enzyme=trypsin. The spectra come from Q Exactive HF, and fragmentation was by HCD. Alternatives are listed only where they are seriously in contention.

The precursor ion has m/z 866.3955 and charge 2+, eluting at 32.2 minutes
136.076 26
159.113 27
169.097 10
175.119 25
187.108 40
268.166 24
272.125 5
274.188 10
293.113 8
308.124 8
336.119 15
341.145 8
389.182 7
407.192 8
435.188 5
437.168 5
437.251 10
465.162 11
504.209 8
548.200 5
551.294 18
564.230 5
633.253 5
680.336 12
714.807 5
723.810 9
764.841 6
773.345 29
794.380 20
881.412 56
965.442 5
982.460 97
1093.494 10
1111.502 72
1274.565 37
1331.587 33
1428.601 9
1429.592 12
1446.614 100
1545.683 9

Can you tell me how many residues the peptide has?
A total of 15 residues.

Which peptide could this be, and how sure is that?
VSVN(deam)GYETSNENYVR [0.99]

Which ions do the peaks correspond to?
{"136.076": "Imm-Y", "159.113": "a2", "169.097": "b2-H2O", "175.119": "y1", "187.108": "b2", "268.166": "b3-H2O", "272.125": "internal VN(deam)G", "274.188": "y2", "293.113": "internal YE", "336.119": "internal N(deam)GY", "435.188": "internal VN(deam)GY", "437.251": "y3", "465.162": "internal N(deam)GYE", "551.294": "y4", "680.336": "y5", "714.807": "y12-H2O++", "723.810": "y12++", "773.345": "y13++", "794.380": "y6", "881.412": "y7", "965.442": "y8-NH3", "982.460": "y8", "1093.494": "y9-H2O", "1111.502": "y9", "1274.565": "y10", "1331.587": "y11", "1428.601": "y12-H2O", "1429.592": "y12-NH3", "1446.614": "y12", "1545.683": "y13"}

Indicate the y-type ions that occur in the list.
y1, y2, y3, y4, y5, y6, y7, y8, y9, y10, y11, y12 and y13.

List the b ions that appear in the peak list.
b2.

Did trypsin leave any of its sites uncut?
Count: 0.